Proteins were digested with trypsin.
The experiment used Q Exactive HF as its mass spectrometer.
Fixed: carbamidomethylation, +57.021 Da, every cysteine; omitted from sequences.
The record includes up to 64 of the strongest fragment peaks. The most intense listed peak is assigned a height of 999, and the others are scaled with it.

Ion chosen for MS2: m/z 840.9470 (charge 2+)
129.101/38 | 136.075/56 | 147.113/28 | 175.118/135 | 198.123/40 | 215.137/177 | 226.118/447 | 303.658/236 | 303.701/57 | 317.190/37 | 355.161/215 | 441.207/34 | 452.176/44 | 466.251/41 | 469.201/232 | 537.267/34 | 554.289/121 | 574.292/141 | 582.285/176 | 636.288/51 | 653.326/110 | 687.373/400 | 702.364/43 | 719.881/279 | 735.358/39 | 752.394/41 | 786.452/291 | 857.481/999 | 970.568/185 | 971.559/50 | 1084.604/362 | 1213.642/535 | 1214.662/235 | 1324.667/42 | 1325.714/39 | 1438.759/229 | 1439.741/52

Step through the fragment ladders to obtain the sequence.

Precursor at m/z 840.9470 and 2+, hence neutral mass 1679.879 Da.

y series | from C-terminus | start H2O + H+ (19.018):
y1 175.118: +156.100 = R
y3 317.190: +142.072 = perhaps A + A
y5 574.292: +257.102 = maybe A + W, or C(+57.02) + P, or E + Q; order not shown
y6 687.373: +113.081 = L/I
y7 786.452: +99.079 = V
y8 857.481: +71.029 = A
y9 970.568: +113.087 = L/I
y10 1084.604: +114.036 = N
y11 1213.642: +129.038 = E
y13 1438.759: +225.117 = maybe P + Q; order not shown
Remainder from the last y ion to MH+: 242.13 = maybe E + L/I, or K + N; order not shown

What the steps support is [242.13 Da][225.117 Da]ENLAVL[257.102 Da][142.072 Da]R; they leave the rest open. L stands for leucine or isoleucine, which have the same mass.

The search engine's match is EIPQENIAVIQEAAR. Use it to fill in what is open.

The gap of 242.13 is EI, calculated 242.127.
The gap of 225.117 is PQ, calculated 225.111.
The gap of 257.102 is QE, calculated 257.101.
The gap of 142.072 is AA, calculated 142.074.
Its calculated mass is 1679.884 Da, and the precursor gives 1679.879.

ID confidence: almost certain, 99%
Ions assigned:
y1+: 175.118
int. PQ-CO: 198.123
a2+: 215.137
int. PQ: 226.118
y3+: 317.190
int. PQE: 355.161
int. PQEN: 469.201
y5+: 574.292
int. PQENI: 582.285
int. PQENIA: 653.326
y6+: 687.373
y13++: 719.881
y7+: 786.452
y8+: 857.481
y9+: 970.568
y10+: 1084.604
y11+: 1213.642
y12-NH3+: 1324.667
y13+: 1438.759